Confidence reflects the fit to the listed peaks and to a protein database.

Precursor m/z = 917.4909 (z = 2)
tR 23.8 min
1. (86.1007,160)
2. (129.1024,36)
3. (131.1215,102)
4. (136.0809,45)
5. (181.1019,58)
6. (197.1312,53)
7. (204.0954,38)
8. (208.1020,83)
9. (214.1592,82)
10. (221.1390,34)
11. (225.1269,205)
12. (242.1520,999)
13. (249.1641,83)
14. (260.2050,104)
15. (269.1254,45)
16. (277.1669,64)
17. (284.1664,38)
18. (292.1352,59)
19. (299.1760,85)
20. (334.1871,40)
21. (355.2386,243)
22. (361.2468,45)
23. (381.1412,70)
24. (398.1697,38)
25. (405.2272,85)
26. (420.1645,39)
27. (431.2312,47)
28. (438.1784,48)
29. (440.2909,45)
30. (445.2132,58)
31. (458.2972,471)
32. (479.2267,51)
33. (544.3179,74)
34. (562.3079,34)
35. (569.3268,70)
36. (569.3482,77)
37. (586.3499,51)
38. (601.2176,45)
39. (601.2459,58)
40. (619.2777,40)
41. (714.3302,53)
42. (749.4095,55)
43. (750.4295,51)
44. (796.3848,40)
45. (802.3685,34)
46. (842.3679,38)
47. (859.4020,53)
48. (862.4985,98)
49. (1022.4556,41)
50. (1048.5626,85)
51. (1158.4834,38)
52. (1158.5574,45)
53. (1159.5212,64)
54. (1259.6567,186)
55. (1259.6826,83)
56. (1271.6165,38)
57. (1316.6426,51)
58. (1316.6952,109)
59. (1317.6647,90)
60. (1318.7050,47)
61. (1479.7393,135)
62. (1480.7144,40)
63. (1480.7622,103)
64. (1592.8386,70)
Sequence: LQIYGPNGEIYQPTLK
Confidence in the match: 99%
Modified residues: none; Calculated monoisotopic mass: 1832.9672 Da; Backbone bonds with an ion: 10 of 15; Order taken from the database: L1-Q2, P6-N7, G8-E9, T14-K16
Fragment annotation: y1-H2O 129.1024, a2 214.1592, b2-NH3 225.1269, b2 242.1520, int(GPN) 269.1254, b3 355.2386, y3 361.2468, int(IYGP) 431.2312, y4-H2O 440.2909, y4 458.2972, y5-NH3 569.3268, y5 586.3499, y6 749.4095, y7 862.4985, y9 1048.5626, y11 1259.6567, y12 1316.6952, y13 1479.7393, y14 1592.8386

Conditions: Species of origin: Schistosoma haematobium. Experimental condition: run type: fraction series; strain: Egyptian strain; extract: OFFGEL fraction, trypsin digest; fraction: 9. The protease here was trypsin. Spectrometer: TripleTOF 5600.